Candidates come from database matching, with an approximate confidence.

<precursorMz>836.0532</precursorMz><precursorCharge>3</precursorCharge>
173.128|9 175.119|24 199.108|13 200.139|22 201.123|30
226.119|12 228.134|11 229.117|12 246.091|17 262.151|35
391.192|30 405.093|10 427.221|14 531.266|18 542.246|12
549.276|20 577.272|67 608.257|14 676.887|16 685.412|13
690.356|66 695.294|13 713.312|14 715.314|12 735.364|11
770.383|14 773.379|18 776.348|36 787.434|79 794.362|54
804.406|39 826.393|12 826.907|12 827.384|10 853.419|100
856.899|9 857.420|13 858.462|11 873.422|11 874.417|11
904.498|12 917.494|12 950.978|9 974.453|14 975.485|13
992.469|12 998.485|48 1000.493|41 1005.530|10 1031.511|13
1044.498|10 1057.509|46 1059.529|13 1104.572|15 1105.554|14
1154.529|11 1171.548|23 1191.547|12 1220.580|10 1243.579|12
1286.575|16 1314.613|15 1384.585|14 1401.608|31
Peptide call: MNPQHSVPTIDDNGFYLWESR
Confidence: 99%
Elemental formula: C111H160N30O35S | Calculated monoisotopic mass: 2505.1383 Da | Bond coverage: 16 of 20 | Source protein: Uncharacterized protein (100114423, A0A7M6UDL5) | Location: 48-68 | Order not fixed by the main ion series: M1-N2, P3-H5, P8-T9
What each peak is: [(175.119, "y1"), (262.151, "y2"), (391.192, "y3"), (577.272, "y4"), (690.356, "y5"), (853.419, "y6"), (1000.493, "y7"), (1057.509, "y8"), (1171.548, "y9"), (1286.575, "y10"), (1401.608, "y11"), (856.899, "y14^2+"), (246.091, "b2"), (608.257, "b5"), (695.294, "b6"), (794.362, "b7"), (992.469, "b9"), (1105.554, "b10"), (1220.580, "b11"), (1154.529, "y9-NH3"), (1384.585, "y11-NH3"), (776.348, "b7-H2O"), (974.453, "b9-H2O"), (199.108, "internal PT"), (201.123, "internal ID-CO"), (226.119, "internal PQ"), (229.117, "internal ID"), (427.221, "internal PTID"), (542.246, "internal PTIDD"), (549.276, "internal PQHSV")]

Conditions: The biological source of the sample is Nasonia vitripennis. The sample was digested using trypsin. Tandem mass spectra were obtained on Q Exactive HF.